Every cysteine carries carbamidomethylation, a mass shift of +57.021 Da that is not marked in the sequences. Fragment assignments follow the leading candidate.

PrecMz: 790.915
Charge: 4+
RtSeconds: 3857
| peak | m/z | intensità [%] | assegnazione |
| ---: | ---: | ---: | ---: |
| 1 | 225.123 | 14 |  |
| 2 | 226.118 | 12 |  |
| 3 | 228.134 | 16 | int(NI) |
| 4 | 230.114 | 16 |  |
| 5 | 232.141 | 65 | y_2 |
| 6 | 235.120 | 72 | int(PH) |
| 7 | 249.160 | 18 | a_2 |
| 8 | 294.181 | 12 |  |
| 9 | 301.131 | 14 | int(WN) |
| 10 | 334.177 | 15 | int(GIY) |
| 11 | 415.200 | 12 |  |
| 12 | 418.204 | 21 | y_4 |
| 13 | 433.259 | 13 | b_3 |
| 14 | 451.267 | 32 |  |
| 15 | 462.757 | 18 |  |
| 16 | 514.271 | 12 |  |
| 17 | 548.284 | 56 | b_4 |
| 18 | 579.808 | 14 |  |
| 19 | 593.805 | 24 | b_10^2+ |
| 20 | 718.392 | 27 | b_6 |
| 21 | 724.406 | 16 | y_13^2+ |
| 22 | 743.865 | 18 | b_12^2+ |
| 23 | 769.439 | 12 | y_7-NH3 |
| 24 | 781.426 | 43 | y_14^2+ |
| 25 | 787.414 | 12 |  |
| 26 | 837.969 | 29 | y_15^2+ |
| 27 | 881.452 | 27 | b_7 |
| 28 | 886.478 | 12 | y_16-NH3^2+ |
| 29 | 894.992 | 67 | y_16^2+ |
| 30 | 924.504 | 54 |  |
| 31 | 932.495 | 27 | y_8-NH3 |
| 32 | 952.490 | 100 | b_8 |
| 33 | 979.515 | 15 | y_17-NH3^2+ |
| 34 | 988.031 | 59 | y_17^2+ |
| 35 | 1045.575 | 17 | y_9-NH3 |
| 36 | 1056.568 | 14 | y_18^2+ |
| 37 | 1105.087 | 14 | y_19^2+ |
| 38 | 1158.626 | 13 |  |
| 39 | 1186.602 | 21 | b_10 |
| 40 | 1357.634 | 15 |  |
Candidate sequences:
- LYRN(+0.98)GIYAPHWNINANSLLYVIRGEGR	fairly high
PTMs: deamidation on N4
Formula: C144H218N42O39
Calculated mass: 3159.6366 Da
Explained intensity: 78%
Cleavages seen: 13 of 26
Neutral mass: 3159.631 Da

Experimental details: The enzyme used for digestion was trypsin. The fragmentation method was HCD.